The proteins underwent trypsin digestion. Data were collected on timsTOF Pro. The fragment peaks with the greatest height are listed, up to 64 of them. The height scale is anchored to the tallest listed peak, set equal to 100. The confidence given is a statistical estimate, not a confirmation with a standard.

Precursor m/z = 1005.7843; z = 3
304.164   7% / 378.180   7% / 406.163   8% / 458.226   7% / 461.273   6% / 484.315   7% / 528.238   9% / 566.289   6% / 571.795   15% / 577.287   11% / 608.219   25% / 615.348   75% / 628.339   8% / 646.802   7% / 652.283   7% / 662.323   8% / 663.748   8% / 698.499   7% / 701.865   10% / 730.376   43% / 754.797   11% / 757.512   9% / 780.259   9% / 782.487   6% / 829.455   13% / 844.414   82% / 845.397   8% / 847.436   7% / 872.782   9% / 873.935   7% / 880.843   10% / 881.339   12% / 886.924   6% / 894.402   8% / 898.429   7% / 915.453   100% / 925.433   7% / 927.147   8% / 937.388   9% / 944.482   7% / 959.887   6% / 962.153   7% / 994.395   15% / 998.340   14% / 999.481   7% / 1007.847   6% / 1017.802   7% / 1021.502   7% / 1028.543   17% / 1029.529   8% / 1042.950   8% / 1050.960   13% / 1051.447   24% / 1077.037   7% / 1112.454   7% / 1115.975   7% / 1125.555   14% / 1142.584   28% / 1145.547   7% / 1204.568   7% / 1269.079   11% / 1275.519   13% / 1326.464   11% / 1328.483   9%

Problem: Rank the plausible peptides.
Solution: SDFEEN(deam)GSMDNVC(pam)LFLNLANDPTIER, probability 0.90

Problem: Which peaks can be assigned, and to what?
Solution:
m/z 915.453: y8
m/z 844.414: y7
m/z 615.348: y5
m/z 730.376: y6
m/z 1142.584: y10
m/z 608.219: b5
m/z 1028.543: y9
m/z 571.795: y10 2+
m/z 998.340: b9
m/z 1125.555: y10-NH3
m/z 1269.079: y22 2+
m/z 1326.464: b12
m/z 701.865: y12 2+
m/z 780.259: b7
m/z 628.339: y11 2+
m/z 406.163: int FEE
m/z 304.164: y2
m/z 458.226: y8 2+
m/z 898.429: y8-NH3
m/z 1204.568: y21 2+

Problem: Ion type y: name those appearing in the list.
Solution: y2, y5, y6, y7, y8, y9, y10, y11, y12, y21 and y22.

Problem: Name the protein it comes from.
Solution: V-type proton ATPase subunit B, brain isoform (ATP6V1B2, P21281), residues 246 to 271.

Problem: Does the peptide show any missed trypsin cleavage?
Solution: None were missed.

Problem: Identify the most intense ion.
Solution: mz=915.453; ion=y8; description=the last 8 residues (ANDPTIER), charge 1+